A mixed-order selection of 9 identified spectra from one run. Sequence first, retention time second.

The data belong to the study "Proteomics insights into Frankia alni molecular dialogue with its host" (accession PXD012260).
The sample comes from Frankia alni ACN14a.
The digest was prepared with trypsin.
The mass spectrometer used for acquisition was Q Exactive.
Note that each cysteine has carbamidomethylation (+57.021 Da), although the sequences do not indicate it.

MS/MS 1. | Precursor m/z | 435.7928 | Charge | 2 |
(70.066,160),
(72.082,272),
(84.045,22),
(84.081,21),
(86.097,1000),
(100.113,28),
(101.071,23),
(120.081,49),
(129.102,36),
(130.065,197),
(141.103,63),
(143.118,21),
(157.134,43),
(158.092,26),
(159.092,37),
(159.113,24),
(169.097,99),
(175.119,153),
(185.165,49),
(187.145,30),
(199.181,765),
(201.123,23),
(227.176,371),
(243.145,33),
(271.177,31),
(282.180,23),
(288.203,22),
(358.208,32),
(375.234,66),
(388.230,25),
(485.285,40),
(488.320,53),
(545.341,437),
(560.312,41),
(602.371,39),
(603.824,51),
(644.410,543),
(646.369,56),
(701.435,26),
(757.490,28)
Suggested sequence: LLVGLSIR
ID confidence: almost certain
Identified fragments: 72.082 imm. V, 86.097 imm. L/I, 158.092 y1-NH3, 175.119 y1, 199.181 a2, 201.123 int LS, 227.176 b2, 271.177 y2-NH3, 288.203 y2, 358.208 y3-NH3, 375.234 y3, 488.320 y4, 545.341 y5, 644.410 y6, 757.490 y7
tR = 49.3 min

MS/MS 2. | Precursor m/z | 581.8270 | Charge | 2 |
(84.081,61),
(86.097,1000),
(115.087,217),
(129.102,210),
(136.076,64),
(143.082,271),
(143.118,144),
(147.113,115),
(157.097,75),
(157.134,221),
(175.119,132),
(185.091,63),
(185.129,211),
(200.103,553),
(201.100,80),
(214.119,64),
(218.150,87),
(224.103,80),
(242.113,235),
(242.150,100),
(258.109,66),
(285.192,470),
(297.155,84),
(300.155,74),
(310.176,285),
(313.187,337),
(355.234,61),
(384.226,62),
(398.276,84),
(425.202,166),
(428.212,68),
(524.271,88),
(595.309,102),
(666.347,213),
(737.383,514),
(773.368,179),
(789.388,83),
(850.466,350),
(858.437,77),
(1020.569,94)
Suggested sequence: AAGLIAAAVDYK
ID confidence: almost certain
Identified fragments: 84.081 imm. K-NH3, 86.097 imm. L/I, 115.087 a2, 129.102 y1-H2O, 136.076 imm. Y, 143.082 b2, 147.113 y1, 157.134 int IA-CO, 185.129 int IA, 200.103 b3, 214.119 int AAA, 242.150 int AGL, 285.192 a4, 310.176 y2, 313.187 b4, 355.234 int AGLI, 425.202 y3, 524.271 y4, 595.309 y5, 666.347 y6, 737.383 y7, 850.466 y8, 1020.569 y10
tR = 45.2 min

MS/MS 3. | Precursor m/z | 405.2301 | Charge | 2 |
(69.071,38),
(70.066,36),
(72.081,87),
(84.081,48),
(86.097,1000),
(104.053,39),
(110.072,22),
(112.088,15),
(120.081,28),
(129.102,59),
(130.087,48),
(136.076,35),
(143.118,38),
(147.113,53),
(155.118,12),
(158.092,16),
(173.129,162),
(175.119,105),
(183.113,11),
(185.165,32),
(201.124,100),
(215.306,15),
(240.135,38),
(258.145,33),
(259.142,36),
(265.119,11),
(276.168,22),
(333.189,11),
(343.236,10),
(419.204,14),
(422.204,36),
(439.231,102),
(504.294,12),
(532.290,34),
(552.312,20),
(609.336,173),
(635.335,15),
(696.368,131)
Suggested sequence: ISGIYTR
ID confidence: almost certain
Identified fragments: 86.097 imm. L/I, 112.088 imm. R-NH3, 136.076 imm. Y, 158.092 y1-NH3, 173.129 a2, 175.119 y1, 183.113 b2-H2O, 201.124 b2, 240.135 b3-H2O, 258.145 b3, 259.142 y2-NH3, 265.119 int YT, 276.168 y2, 422.204 y3-NH3, 439.231 y3, 552.312 y4, 609.336 y5, 635.335 b6, 696.368 y6
tR = 24.0 min

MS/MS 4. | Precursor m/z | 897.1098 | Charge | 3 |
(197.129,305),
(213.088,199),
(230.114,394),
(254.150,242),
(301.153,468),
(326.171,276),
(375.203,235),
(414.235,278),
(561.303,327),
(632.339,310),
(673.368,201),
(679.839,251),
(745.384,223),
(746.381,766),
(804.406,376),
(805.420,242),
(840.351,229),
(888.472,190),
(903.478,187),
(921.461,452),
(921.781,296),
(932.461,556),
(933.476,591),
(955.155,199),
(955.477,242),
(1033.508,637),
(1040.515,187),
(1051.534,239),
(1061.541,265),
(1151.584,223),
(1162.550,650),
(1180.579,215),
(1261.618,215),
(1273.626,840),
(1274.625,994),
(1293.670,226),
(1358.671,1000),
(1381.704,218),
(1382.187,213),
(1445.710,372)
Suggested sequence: TQALIEETATWSPVETWNASVAER
ID confidence: almost certain
Identified fragments: 197.129 int PV, 213.088 b2-NH3, 230.114 b2, 301.153 b3, 326.171 int PVE, 375.203 y3, 414.235 b4, 561.303 y5, 632.339 y6, 679.839 y12^2+, 746.381 y7, 932.461 y8, 1033.508 y9, 1162.550 y10, 1261.618 y11, 1358.671 y12, 1445.710 y13
tR = 57.0 min

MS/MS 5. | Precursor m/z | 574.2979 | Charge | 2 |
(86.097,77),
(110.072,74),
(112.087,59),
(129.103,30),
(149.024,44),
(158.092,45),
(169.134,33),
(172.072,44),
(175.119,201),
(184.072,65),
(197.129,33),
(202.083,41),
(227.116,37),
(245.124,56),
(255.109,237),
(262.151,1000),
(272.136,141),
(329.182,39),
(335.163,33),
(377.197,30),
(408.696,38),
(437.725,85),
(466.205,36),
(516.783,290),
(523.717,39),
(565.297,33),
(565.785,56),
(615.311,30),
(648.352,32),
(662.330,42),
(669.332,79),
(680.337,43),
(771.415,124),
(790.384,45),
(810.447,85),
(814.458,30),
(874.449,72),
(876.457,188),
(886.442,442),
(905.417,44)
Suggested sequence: DRPVFVGDSR
ID confidence: almost certain
Identified fragments: 112.087 imm. R-NH3, 158.092 y1-NH3, 169.134 int PV-CO, 175.119 y1, 197.129 int PV, 245.124 y2-NH3, 255.109 b2-NH3, 262.151 y2, 272.136 b2, 516.783 y9^2+, 565.297 parent-H2O^2+, 565.785 parent-NH3^2+, 615.311 int PVFVGD, 662.330 y6-H2O, 680.337 y6, 771.415 b7, 876.457 y8, 886.442 b8
tR = 23.4 min

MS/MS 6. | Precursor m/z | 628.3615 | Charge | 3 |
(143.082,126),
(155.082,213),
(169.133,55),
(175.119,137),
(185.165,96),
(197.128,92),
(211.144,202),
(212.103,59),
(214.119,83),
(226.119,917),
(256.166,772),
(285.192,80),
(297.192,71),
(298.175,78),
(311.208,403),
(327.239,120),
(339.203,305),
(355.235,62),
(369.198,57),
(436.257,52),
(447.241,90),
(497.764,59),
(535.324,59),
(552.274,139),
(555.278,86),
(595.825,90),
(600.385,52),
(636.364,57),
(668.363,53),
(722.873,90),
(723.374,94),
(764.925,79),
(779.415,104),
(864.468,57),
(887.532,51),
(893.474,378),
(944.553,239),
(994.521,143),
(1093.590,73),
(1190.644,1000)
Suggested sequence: AALVPGALPVTPQLWGHR
ID confidence: almost certain
Identified fragments: 143.082 b2, 155.082 int PG, 169.133 int VP-CO, 175.119 y1, 197.128 int VP, 211.144 int LP, 226.119 int PQ, 256.166 b3, 298.175 int PVT, 327.239 a4, 339.203 int PQL, 355.235 b4, 369.198 y3, 436.257 int PGALP, 447.241 y7^2+, 497.764 y8^2+, 535.324 int PGALPV, 555.278 y4, 595.825 y10^2+, 668.363 y5, 764.925 y14^2+, 893.474 y7, 994.521 y8, 1093.590 y9, 1190.644 y10
tR = 54.2 min

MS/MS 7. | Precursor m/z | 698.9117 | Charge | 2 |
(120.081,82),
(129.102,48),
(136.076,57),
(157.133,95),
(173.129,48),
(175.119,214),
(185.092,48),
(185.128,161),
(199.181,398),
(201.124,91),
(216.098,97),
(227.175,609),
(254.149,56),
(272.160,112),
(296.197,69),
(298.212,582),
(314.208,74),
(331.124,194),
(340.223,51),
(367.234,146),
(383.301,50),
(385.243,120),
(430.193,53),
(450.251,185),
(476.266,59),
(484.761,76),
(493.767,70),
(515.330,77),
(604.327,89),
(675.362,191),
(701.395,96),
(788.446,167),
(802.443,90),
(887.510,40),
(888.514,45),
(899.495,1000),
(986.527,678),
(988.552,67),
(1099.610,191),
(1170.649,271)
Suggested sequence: LLALSPTGELNLR
ID confidence: almost certain
Identified fragments: 157.133 int LA-CO, 173.129 int LS-CO, 175.119 y1, 185.092 int SP, 185.128 int LA, 199.181 a2, 201.124 int LS, 227.175 b2, 254.149 int ALS-H2O, 272.160 int ALS, 298.212 b3, 385.243 int LALS, 450.251 y8^2+, 484.761 y9-H2O^2+, 493.767 y9^2+, 515.330 y4, 701.395 y6, 802.443 y7, 899.495 y8, 986.527 y9, 1099.610 y10, 1170.649 y11
Probable co-eluting peptide: TNDVAGDGTTTATVLAQAMVR, 3+, precursor 698.02. Ions: 216.098 b2, 331.124 b3, 430.193 b4, 476.266 y4, 604.327 y5, 675.362 y6, 788.446 y7, 887.510 y8
tR = 53.9 min

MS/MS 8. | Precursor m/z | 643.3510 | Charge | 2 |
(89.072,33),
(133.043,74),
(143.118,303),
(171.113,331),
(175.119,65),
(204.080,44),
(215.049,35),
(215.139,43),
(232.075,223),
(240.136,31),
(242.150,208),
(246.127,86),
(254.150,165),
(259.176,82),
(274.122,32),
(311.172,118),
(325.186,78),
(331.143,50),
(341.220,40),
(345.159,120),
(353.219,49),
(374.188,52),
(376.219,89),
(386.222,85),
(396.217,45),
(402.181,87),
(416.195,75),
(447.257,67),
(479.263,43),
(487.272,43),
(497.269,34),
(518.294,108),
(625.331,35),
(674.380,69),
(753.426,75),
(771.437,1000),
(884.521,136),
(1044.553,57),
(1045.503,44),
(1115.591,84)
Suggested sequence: AVACLPGVAATQK
ID confidence: almost certain
Identified fragments: 133.043 imm. C(cam), 143.118 a2, 171.113 b2, 204.080 int AC-CO, 232.075 int AC, 242.150 b3, 246.127 int CL-CO, 254.150 int PGV, 274.122 int CL, 325.186 int PGVA, 331.143 int VAC, 345.159 int ACL, 374.188 a4, 376.219 y3, 386.222 y8^2+, 402.181 b4, 447.257 y4, 497.269 int PGVAAT, 518.294 y5, 674.380 y7, 753.426 y8-H2O, 771.437 y8, 884.521 y9, 1044.553 y10, 1115.591 y11
tR = 34.8 min

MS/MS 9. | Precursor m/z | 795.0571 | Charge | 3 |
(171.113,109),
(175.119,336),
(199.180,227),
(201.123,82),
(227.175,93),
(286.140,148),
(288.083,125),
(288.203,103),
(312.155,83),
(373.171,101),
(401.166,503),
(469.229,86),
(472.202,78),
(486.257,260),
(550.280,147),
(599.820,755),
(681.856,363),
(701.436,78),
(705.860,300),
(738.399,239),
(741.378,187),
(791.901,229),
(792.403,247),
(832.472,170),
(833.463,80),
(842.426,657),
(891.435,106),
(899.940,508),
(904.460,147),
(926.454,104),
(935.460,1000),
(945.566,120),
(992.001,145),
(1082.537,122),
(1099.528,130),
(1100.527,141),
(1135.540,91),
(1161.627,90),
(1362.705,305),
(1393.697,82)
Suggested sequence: LGDDIADTTAPDVPIEQRWDR
ID confidence: almost certain
Identified fragments: 171.113 b2, 175.119 y1, 286.140 b3, 288.083 int GDD, 312.155 int PDV, 373.171 a4, 401.166 b4, 550.280 y8^2+, 599.820 y9^2+, 705.860 y11^2+, 741.378 y12^2+, 791.901 y13^2+, 792.403 y13^2+ isotope, 842.426 y14^2+, 891.435 y15-NH3^2+, 899.940 y15^2+, 926.454 y16-H2O^2+, 935.460 y16^2+, 992.001 y17^2+, 1082.537 y8-NH3, 1135.540 y20^2+, 1393.697 y11-NH3
tR = 49.0 min